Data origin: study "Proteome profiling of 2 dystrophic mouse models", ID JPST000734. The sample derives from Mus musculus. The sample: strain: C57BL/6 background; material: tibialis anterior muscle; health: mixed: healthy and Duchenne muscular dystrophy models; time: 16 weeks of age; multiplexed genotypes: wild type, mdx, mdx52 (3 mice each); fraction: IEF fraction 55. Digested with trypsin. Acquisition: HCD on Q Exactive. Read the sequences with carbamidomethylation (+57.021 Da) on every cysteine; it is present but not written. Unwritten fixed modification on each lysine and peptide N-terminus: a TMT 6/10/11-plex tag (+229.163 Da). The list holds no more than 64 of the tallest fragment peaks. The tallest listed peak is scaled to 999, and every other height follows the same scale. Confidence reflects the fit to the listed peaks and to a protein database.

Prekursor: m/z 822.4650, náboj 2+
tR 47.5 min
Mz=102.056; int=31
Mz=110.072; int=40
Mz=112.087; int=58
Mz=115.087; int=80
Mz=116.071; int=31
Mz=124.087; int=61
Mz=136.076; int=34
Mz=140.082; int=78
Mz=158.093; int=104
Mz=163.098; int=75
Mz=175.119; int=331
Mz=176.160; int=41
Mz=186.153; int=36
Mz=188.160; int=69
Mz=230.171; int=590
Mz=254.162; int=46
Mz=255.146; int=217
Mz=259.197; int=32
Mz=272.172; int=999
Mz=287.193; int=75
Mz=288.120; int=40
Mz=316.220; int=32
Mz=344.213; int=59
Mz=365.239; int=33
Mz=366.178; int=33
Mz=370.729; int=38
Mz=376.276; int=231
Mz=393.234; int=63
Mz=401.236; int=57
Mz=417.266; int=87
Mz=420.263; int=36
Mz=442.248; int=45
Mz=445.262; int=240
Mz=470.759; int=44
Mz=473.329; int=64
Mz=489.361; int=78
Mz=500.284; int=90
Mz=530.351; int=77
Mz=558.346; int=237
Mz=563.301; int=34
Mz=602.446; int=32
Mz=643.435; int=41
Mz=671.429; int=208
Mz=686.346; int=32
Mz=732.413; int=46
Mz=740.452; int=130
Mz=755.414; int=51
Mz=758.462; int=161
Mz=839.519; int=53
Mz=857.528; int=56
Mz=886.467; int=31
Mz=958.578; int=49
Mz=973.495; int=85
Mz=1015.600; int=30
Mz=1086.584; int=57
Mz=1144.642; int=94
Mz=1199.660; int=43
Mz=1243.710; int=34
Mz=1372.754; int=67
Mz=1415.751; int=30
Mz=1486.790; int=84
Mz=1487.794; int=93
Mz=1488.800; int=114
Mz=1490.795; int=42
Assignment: GGTLLSVTGEVEPR
Assignment confidence: almost certain
Theoretical neutral mass: 1642.9093 Da
Share of listed intensity explained: 72%
Bonds covered: 13 of 13
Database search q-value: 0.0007
Neutral mass: 1642.915 Da
Residues the ladder does not order: none
Matched peaks: 272.172 y2 | 230.171 tag ion | 175.119 y1 | 445.262 b3 | 558.346 b4 | 255.146 y2-NH3 | 671.429 b5 | 758.462 b6 | 740.452 b6-H2O | 158.093 y1-NH3 | 1144.642 b10 | 500.284 y4 | 417.266 a3 | 973.495 y9 | 530.351 a4 | 287.193 b1 | 1372.754 b12 | 344.213 b2 | 112.087 R-NH3 immonium | 1086.584 y10 | 857.528 b7 | 839.519 b7-H2O | 958.578 b8 | 254.162 y2-H2O | 1199.660 y11 | 643.435 a5 | 288.120 int(TGE) | 1243.710 b11 | 316.220 a2 | 686.346 y6 | 259.197 a1 | 102.056 E immonium | 886.467 y8 | 1015.600 b9